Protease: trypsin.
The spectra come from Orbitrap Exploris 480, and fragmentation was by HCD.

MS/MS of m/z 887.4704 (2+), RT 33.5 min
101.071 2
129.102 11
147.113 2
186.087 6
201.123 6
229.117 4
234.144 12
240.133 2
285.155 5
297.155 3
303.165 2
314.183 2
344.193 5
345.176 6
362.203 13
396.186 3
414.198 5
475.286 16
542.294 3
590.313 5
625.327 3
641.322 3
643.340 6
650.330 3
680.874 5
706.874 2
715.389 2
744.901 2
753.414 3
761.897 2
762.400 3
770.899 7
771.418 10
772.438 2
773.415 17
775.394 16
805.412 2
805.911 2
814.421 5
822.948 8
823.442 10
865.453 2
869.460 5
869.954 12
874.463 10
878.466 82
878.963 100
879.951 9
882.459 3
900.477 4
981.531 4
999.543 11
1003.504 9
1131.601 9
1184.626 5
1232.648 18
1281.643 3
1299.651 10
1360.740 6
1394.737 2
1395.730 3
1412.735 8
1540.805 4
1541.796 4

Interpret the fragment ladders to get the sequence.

For precursor m/z 887.4704 and charge 2+: neutral mass 1772.926 Da.

We read the y series from the C-terminus, starting from water plus a proton (19.018):
y1 147.113: +128.095 = K
y2 234.144: +87.031 = S
y3 362.203: +128.059 = Q
y4 475.286: +113.083 = L/I
y5 590.313: +115.027 = D
y7 775.394: +185.081 = a gap consistent with A + N, or G + Q
y8 874.463: +99.069 = V
y9 1003.504: +129.041 = E
y10 1131.601: +128.097 = K
y11 1232.648: +101.047 = T
y12 1360.740: +128.092 = K
Step from the last y ion to MH+: 413.19 = an unassigned stretch

The b ions, taken from the N-terminus, build up from a proton (1.007):
b2 229.117: +228.110 = a gap consistent with D + L/I, or E + V, or M + P
b4 414.198: +185.081 = a gap consistent with A + N, or G + Q
b5 542.294: +128.096 = K
b6 643.340: +101.046 = T
b8 900.477: +257.137 = a gap consistent with E + K, or R + T
b9 999.543: +99.066 = V
b11 1184.626: +185.083 = a gap consistent with A + N, or G + Q
b12 1299.651: +115.025 = D
b13 1412.735: +113.084 = L/I
b14 1540.805: +128.070 = Q
End of the b ladder to MH+ - H2O: 215.12 = a gap consistent with K + S

Reading, N- to C-terminus: [228.110][185.081]KTKEV[185.083]DLQSK (unresolved stretches are given as masses). Read L as L or I.

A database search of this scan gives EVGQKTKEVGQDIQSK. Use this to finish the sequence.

228.110 = EV (calculated 228.111)
185.081 = GQ (calculated 185.080)
185.083 = GQ (calculated 185.080)
Calculated mass 1772.927 Da; observed 1772.926 Da.

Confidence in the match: 99%
Annotated peaks: 147.11 = y1; 234.14 = y2; 362.20 = y3; 475.29 = y4; 590.31 = y5; 775.39 = y7; 874.46 = y8; 1003.50 = y9; 1131.60 = y10; 1232.65 = y11; 1360.74 = y12; 680.87 = y12++; 744.90 = y13++; 773.42 = y14++; 822.95 = y15++; 229.12 = b2; 414.20 = b4; 542.29 = b5; 643.34 = b6; 900.48 = b8; 999.54 = b9; 1184.63 = b11; 1299.65 = b12; 650.33 = b12++; 1412.74 = b13; 706.87 = b13++; 1540.81 = b14; 770.90 = b14++; 814.42 = b15++; 129.10 = y1-H2O; 344.19 = y3-H2O; 345.18 = y3-NH3; 396.19 = b4-H2O; 625.33 = b6-H2O; 882.46 = b8-H2O; 981.53 = b9-H2O; 1281.64 = b12-H2O; 641.32 = b12-H2O++; 1394.74 = b13-H2O; 761.90 = b14-H2O++; 805.41 = b15-H2O++; 805.91 = b15-NH3++; 201.12 = a2; 878.47 = parent-H2O++; 878.96 = parent-NH3++; 186.09 = internal GQ; 285.16 = internal VGQ; 314.18 = internal GQK; 101.07 = immonium Q; 762.40 = b14-H2O++ isotope; 1395.73 = b13-H2O isotope; 1541.80 = b14 isotope